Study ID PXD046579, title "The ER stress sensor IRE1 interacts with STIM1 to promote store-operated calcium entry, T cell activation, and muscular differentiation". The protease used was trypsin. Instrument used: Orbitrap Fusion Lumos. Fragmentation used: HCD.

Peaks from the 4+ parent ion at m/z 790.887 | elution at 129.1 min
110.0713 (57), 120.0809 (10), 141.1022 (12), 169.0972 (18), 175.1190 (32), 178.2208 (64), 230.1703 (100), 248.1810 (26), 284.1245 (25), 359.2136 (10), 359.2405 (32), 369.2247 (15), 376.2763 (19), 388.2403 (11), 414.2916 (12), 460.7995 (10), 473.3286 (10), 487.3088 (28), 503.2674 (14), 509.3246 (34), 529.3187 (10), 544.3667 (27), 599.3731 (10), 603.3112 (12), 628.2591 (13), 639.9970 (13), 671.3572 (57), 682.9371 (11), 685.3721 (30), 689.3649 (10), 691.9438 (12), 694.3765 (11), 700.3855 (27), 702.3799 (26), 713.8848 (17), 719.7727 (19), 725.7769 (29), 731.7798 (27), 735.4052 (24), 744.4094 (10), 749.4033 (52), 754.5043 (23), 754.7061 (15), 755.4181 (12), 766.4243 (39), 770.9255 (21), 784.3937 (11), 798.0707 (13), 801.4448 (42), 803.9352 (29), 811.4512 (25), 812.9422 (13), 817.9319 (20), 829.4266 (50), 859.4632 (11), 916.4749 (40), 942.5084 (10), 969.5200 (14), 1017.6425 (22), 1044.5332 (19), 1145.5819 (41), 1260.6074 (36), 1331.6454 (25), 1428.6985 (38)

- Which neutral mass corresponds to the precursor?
  3159.519 Da, the result of (m/z minus 1.00728) times 4.

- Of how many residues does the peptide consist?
  Number of residues: 25.

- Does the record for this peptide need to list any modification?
  Yes. To be listed: a TMT 6/10/11-plex tag on the N-terminus, phosphorylation on S5 and a TMT 6/10/11-plex tag on K7.

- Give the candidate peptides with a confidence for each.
  * [TMT6plex]-EGSVS[Phospho]PK[TMT6plex]EDGAHPADTQDVVEDALR, probability 98%

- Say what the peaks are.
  [(230.17, "intact tag"), (110.07, "immonium H"), (671.36, "b5-H3PO4+"), (749.40, "b11-H3PO4++"), (801.44, "y7+"), (1145.58, "y10+"), (916.47, "y8+"), (1428.70, "y13+"), (1260.61, "y11+"), (175.12, "y1+"), (359.24, "y3+"), (685.37, "b9-H3PO4++"), (487.31, "int(K[TMT6plex]E)"), (702.38, "y6+"), (284.12, "int(PAD)"), (1331.65, "y12+"), (817.93, "b12-H3PO4++"), (1044.53, "y9+"), (169.10, "int(PA)"), (713.88, "b10-H3PO4++"), (503.27, "b3+"), (628.26, "int(PADTQD)"), (798.07, "y20+++"), (141.10, "int(PA-CO)"), (603.31, "y5+"), (388.24, "a2+"), (359.21, "b1+")]

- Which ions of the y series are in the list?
  y1, y3, y5, y6, y7, y8, y9, y10, y11, y12, y13 and y20.

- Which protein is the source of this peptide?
  Thioredoxin-related transmembrane protein 4 (Tmx4, Q8C0L0), residues 300 to 324.